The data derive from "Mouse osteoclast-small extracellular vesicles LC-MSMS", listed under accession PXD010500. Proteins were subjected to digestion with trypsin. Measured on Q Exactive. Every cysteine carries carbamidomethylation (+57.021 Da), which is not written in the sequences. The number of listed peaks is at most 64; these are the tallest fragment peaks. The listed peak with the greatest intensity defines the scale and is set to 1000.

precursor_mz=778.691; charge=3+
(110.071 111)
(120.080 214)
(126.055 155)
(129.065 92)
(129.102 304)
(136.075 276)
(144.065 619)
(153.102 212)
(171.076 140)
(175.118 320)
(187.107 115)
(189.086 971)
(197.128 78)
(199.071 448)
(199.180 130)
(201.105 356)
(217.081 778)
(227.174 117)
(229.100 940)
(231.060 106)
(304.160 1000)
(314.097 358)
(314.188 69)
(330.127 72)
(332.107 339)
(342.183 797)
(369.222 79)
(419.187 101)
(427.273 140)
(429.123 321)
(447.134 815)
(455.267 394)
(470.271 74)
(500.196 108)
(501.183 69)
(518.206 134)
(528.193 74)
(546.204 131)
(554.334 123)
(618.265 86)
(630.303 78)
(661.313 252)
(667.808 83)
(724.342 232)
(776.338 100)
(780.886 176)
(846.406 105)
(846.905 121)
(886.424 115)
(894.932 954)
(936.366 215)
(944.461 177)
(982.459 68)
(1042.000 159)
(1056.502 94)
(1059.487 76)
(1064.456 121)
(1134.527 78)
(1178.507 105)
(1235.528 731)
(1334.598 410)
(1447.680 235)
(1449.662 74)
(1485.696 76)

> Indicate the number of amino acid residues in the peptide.
20 amino acid residues.

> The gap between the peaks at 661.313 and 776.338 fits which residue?
The peaks are 115.025 apart, matching aspartate (D) with residue mass 115.027.

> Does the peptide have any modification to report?
No, none to report.

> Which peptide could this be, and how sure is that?
DTDDVPMILVGNKCDLEDER (very high)

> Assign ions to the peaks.
175.118: y1 | 189.086: a2 | 197.128: internal-VP | 199.071: b2-H2O | 199.180: internal-IL-CO | 201.105: internal-PM-CO | 217.081: b2 | 227.174: internal-IL | 229.100: internal-PM | 231.060: internal-DD | 304.160: y2 | 314.097: b3-H2O | 330.127: internal-DDV | 332.107: b3 | 342.183: internal-PMI | 419.187: y3 | 429.123: b4-H2O | 447.134: b4 | 455.267: internal-PMIL | 518.206: a5 | 528.193: b5-H2O | 546.204: b5 | 554.334: internal-PMILV | 618.265: y10++ | 661.313: y5 | 667.808: y11++ | 724.342: y12++ | 776.338: y6 | 780.886: y13++ | 846.406: y14++ | 846.905: y14++ isotope | 886.424: y15-NH3++ | 894.932: y15++ | 936.366: y7 | 944.461: y16++ | 982.459: b9-H2O | 1059.487: y18++ | 1064.456: y8 | 1178.507: y9 | 1235.528: y10 | 1334.598: y11 | 1447.680: y12

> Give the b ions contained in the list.
b2, b3, b4 and b5.

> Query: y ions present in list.
y1, y2, y3, y5, y6, y7, y8, y9, y10, y11, y12, y13, y14, y15, y16 and y18.

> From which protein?
Ras-related protein Rap-1b (Rap1b, Q99JI6), residues 105 to 124.

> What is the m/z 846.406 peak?
The ion observed at m/z 846.406 is y14++. It represents the last 14 residues (MILVGNKCDLEDER), charge 2+.